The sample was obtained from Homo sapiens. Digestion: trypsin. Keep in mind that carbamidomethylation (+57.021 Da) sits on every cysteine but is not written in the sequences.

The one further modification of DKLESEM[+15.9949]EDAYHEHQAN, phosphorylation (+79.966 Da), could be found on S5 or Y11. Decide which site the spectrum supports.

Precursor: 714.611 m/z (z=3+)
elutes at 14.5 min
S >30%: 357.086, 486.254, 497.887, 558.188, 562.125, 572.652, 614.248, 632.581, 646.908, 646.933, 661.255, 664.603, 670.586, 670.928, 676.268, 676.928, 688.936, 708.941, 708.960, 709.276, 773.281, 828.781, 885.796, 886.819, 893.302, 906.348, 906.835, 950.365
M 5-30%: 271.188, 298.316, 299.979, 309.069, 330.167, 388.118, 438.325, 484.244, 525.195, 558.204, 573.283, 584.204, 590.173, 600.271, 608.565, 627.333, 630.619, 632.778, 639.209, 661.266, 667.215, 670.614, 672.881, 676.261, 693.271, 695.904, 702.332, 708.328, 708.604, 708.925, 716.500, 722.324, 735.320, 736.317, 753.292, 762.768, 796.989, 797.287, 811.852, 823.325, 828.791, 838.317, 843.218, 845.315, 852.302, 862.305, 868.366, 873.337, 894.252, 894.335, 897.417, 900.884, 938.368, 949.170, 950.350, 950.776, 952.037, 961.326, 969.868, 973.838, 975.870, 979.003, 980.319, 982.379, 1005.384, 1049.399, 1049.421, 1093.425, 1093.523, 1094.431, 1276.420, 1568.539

The site is Y11, and the peptide is written DKLESEM[+15.9949]EDAY[+79.9663]HEHQAN. When tested against y8^2 at 525.195, b6 at 702.332 and b9 at 1093.425, the placement at Y11 holds and the placement at S5 does not.

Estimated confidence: firm, 99%
Fragment matches: 486.254 [b4], 525.195 [y8^2], 573.283 [b5], 676.268 [y16^3], 693.271 [prec-64^3], 702.332 [b6], 708.604 [prec-18^3], 708.941 [prec-17^3], 709.276 [prec-17^3 13C], 735.320 [y6], 828.781 [y13^2], 828.791 [b13-17^2], 893.302 [y14^2], 961.326 [y7-17], 969.868 [b15^2], 1005.384 [b16^2], 1049.399 [y8], 1093.425 [b9], 1094.431 [b9 13C], 1276.420 [y10-17]